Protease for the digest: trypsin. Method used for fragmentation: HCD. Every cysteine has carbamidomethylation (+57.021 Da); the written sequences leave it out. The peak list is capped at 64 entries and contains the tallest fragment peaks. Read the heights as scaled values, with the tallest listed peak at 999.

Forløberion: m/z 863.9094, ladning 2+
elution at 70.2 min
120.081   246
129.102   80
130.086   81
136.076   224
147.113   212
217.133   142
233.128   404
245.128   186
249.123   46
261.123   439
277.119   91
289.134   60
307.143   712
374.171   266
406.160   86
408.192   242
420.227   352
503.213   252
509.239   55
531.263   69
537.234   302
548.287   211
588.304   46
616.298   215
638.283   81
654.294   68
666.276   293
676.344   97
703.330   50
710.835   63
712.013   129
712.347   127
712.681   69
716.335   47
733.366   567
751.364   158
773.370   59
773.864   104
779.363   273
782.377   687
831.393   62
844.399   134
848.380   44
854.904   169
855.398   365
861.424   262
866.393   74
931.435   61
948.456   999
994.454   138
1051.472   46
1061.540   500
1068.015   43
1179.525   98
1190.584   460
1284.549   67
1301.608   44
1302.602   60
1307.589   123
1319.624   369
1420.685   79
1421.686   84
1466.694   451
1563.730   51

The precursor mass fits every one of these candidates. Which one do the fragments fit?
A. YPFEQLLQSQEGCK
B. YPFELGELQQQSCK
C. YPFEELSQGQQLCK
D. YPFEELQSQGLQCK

It's C: YPFEELSQGQQLCK.

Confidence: firm
Explained peaks:
120.081 → Imm-F
129.102 → y1-18
130.086 → y1-17
136.076 → Imm-Y
147.113 → y1
217.133 → internal-PF-28
233.128 → a2
245.128 → internal-PF
249.123 → internal-FE-28
261.123 → b2
277.119 → internal-FE
289.134 → y2-18
307.143 → y2
374.171 → internal-PFE
406.160 → internal-FEE
408.192 → b3
420.227 → y3
503.213 → internal-PFEE
509.239 → a4
531.263 → y4-17
537.234 → b4
548.287 → y4
616.298 → internal-PFEEL
638.283 → a5
666.276 → b5
676.344 → y5
703.330 → internal-PFEELS
716.335 → y6-17
733.366 → y6
751.364 → a6
773.370 → y13-18^2+
773.864 → y13-17^2+
779.363 → b6
782.377 → y13^2+
844.399 → y7-17
848.380 → b7-18
854.904 → prec-18^2+
855.398 → prec-17^2+
861.424 → y7
866.393 → b7
931.435 → y8-17
948.456 → y8
994.454 → b8
1051.472 → b9
1061.540 → y9
1179.525 → b10
1190.584 → y10
1301.608 → y11-18
1302.602 → y11-17
1307.589 → b11
1319.624 → y11
1420.685 → b12
1421.686 → b12 isotope
1466.694 → y12